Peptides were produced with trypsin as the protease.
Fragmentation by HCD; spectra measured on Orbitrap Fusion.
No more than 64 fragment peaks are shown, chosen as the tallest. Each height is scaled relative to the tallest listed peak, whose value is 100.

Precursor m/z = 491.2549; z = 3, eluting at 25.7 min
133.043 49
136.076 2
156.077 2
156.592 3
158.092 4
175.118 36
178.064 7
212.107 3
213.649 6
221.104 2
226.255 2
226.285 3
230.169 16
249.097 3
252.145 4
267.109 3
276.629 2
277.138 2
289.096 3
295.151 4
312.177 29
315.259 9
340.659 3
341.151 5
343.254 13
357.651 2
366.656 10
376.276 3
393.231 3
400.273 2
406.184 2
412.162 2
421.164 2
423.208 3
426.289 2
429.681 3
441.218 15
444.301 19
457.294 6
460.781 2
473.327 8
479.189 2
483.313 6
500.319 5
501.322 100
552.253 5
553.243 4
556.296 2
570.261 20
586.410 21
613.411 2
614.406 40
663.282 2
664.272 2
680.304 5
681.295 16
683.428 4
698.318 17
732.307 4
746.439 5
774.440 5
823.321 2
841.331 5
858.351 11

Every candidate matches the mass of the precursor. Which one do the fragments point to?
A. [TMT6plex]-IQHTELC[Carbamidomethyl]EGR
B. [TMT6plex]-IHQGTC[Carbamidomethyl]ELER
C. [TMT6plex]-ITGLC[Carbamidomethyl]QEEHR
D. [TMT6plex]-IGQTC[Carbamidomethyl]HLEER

Option C: [TMT6plex]-ITGLC[Carbamidomethyl]QEEHR. The matched b and y ions number 3 for A, 2 for B, 13 for C and 3 for D.

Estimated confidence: confident
Assigned peaks:
175.118,y1 +R
312.177,y2 +H
156.592,y2++
441.218,y3 +E
570.261,y4 +E
698.318,y5 +Q
858.351,y6 +C[Carbamidomethyl]
429.681,y6++
343.254,b1 +[TMT6plex]-I
444.301,b2 +T
501.322,b3 +G
614.406,b4 +L
774.440,b5 +C[Carbamidomethyl]
158.092,y1-NH3
295.151,y2-NH3
423.208,y3-H2O
212.107,y3-H2O++
552.253,y4-H2O
276.629,y4-H2O++
680.304,y5-H2O
681.295,y5-NH3
340.659,y5-H2O++
341.151,y5-NH3++
841.331,y6-NH3
421.164,y6-NH3++
426.289,b2-H2O
483.313,b3-H2O
315.259,a1
473.327,a3
586.410,a4
746.439,a5
249.097,internal EH-H2O
267.109,internal EH
289.096,internal C[Carbamidomethyl]Q
133.043,immonium C(cam)
230.169,intact tag